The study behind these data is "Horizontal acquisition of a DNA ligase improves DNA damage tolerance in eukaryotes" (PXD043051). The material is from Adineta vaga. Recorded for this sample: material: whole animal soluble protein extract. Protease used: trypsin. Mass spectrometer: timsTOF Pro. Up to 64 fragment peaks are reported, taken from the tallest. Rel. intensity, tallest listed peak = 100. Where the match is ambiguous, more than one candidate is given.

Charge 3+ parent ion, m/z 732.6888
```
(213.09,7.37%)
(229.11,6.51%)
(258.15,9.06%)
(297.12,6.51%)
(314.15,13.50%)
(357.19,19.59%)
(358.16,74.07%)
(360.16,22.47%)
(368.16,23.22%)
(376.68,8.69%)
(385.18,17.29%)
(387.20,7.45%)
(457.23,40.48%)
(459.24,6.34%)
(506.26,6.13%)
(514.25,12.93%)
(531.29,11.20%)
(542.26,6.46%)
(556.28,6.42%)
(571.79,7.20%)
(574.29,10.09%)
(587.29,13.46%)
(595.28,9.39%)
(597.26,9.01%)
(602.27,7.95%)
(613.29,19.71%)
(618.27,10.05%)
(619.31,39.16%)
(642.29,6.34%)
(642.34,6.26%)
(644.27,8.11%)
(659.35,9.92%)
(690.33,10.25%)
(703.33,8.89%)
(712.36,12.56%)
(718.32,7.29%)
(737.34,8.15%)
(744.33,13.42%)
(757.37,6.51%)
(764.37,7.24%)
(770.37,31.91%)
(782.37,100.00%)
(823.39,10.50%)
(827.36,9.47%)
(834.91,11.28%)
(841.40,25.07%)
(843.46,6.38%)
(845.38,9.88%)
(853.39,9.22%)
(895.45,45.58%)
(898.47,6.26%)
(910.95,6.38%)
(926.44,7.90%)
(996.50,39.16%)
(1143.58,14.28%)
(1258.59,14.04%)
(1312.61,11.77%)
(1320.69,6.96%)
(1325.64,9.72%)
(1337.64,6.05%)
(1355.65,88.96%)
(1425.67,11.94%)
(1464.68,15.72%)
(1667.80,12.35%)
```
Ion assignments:
ion	m/z
y5	619.31
y6 +Y	782.37
y7 +L	895.45
y8 +T	996.50
y9 +F	1143.58
y10 +D	1258.59
y11 +P	1355.65
b2 +[Acetyl]-SV	229.11
b3 +E	358.16
b4 +V	457.23
b5 +G	514.25
b7 +QQ	770.37
b8 +A	841.40
y2-NH3	258.15
y5-NH3	602.27
y6-H2O	764.37
y11-H2O	1337.64
y16-H2O^2+	910.95
b8-H2O	823.39
PD internal	213.09
PDF internal	360.16
GQQA internal	385.18
PDFTL internal	574.29
Candidate sequences:
  [Acetyl]-SVEVGQQAPDFTLYNTEQK [99%]
PTMs: acetylation on the N-terminus; Precursor error: +2.9 ppm; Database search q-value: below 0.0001